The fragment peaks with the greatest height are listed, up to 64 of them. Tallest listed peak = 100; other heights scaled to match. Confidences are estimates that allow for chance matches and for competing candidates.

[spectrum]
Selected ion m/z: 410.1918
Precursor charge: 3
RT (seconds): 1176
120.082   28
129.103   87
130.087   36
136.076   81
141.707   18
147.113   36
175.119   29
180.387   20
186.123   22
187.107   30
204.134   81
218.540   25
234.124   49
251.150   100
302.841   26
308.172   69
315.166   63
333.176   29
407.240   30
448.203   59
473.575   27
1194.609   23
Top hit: LHGVC(cam)DVDEGK
Certainty: 99%
PTMs: carbamidomethylation on C5
Monoisotopic mass: 1227.5554 Da
Error: -1.5 ppm
Intensity explained: 66%
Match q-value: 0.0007
Observed mass: 1227.554 Da
Residues whose order the peaks leave open: L1-H2, C5-V7
Fragment annotation: 147.113 y1 | 204.134 y2 | 333.176 y3 | 448.203 y4 | 251.150 b2 | 308.172 b3 | 407.240 b4 | 129.103 y1-H2O | 130.087 y1-NH3 | 186.123 y2-H2O | 187.107 y2-NH3 | 315.166 y3-H2O

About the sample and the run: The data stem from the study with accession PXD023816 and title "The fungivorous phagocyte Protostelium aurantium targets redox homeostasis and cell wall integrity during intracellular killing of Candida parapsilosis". The study's record names Lodderomyces parapsilosis and Planoprotostelium fungivorum. Recorded for this sample: material: amoeba trophozoite cytoplasmic granules; medium: 2 mM phosphate buffer with Candida parapsilosis as food; extract: 2% acetic acid extract of membrane pellet, 10 kDa concentrated. Digestion was done with trypsin. Instrument = Q Exactive HF.